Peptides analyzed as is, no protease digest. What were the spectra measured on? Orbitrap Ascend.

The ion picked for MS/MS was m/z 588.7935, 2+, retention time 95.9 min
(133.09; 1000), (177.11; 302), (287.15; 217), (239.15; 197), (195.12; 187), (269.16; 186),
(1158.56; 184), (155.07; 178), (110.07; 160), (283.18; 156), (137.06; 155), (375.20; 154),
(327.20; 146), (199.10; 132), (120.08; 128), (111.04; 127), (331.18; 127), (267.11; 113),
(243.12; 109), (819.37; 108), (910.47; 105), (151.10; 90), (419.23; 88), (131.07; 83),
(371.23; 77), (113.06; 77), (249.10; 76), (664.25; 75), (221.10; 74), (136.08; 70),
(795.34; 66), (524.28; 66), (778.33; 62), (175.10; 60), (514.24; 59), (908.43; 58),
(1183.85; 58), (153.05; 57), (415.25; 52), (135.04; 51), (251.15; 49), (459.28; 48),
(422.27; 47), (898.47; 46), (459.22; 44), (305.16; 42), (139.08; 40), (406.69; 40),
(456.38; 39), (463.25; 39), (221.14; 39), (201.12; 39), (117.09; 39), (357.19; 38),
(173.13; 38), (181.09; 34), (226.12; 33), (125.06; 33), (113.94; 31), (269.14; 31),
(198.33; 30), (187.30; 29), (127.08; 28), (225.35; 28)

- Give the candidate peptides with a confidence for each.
    EHNDWIIHL [0.95]

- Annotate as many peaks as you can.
  269.16 -> y2 +HL | 910.47 -> y7 | 524.28 -> y8 2+ +H | 267.11 -> b2 +EH | 795.34 -> b6 | 908.43 -> b7 +I | 251.15 -> y2-H2O | 249.10 -> b2-H2O | 664.25 -> b5-H2O | 778.33 -> b6-NH3 | 514.24 -> b8-H2O 2+ | 110.07 -> Imm-H

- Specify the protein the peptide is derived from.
  Lipase maturation factor 1 (LMF1, Q96S06), residues 475 to 483.

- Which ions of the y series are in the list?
  y2, y7 and y8.